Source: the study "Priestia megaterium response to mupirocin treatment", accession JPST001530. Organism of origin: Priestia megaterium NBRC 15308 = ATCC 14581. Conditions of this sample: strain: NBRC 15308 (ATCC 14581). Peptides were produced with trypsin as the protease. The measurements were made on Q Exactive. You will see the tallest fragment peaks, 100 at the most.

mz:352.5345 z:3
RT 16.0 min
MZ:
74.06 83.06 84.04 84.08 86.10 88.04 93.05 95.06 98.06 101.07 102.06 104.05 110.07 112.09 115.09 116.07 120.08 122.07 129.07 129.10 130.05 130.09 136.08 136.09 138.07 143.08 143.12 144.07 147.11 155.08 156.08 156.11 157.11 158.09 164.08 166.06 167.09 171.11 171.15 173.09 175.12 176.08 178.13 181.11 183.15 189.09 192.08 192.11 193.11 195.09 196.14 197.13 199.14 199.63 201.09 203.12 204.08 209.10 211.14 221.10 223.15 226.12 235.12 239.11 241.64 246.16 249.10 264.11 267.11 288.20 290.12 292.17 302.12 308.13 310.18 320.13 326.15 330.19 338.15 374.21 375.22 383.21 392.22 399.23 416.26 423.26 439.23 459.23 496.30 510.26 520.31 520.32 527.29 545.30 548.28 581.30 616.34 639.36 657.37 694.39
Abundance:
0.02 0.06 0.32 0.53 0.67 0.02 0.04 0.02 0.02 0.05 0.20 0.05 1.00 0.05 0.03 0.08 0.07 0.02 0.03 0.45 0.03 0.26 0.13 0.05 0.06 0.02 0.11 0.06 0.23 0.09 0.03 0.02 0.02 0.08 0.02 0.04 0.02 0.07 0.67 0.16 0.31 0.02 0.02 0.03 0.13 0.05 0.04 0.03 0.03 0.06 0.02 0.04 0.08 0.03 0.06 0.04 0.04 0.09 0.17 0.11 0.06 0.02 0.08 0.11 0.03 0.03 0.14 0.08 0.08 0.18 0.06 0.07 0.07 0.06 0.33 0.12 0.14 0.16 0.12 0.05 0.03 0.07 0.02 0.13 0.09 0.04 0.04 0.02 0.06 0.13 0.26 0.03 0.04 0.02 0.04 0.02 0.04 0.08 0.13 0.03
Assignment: VVAEHPIYK
Estimated confidence: 0.99
Bonds covered: 6 of 8
Neutral mass: 1054.582 Da
Peak assignments:
110.07: imm(H)
171.15: a2
86.10: imm(L/I)
84.08: imm(K-17)
129.10: y1-18
310.18: y2
84.04: imm(E-18)
130.09: y1-17
520.31: y4
147.11: y1
102.06: imm(E)
136.08: imm(Y)
657.37: y5
338.15: AEH internal
320.13: AEH-18 internal
199.14: b2
292.17: y2-18
374.21: PIY internal
423.26: y3
74.06: y1^2